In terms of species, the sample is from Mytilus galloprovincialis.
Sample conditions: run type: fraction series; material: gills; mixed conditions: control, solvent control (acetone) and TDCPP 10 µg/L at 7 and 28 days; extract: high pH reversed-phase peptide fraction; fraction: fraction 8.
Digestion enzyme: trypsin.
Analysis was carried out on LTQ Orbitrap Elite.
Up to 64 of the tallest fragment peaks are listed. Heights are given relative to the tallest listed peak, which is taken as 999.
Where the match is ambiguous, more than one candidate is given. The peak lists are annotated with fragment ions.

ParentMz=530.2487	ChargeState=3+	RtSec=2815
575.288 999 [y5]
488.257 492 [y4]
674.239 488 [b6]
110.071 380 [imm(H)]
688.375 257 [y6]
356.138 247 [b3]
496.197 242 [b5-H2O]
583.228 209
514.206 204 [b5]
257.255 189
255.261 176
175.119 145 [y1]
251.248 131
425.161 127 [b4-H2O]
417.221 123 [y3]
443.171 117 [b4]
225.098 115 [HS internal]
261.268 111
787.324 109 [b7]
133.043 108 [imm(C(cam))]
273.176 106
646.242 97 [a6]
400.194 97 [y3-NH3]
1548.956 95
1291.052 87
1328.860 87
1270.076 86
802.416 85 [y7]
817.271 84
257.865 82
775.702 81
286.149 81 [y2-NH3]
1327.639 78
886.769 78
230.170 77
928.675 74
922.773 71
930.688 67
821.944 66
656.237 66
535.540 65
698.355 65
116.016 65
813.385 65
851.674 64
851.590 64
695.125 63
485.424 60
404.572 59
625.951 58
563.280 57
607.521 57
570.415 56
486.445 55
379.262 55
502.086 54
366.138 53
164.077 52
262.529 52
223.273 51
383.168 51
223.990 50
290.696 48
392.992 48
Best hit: SMHSAC[Carbamidomethyl]LNLSANQR
Reliability: 0.99
Modified residues: carbamidomethylation on C6; Molecular formula: C62H105N23O22S2; Precursor mass error: -0.2 ppm; Bond coverage: 10 of 13; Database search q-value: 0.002; Source protein: Rootletin (MGAL_10B030738, A0A8B6DTX0); Order taken from the database: S1-H3, N12-Q13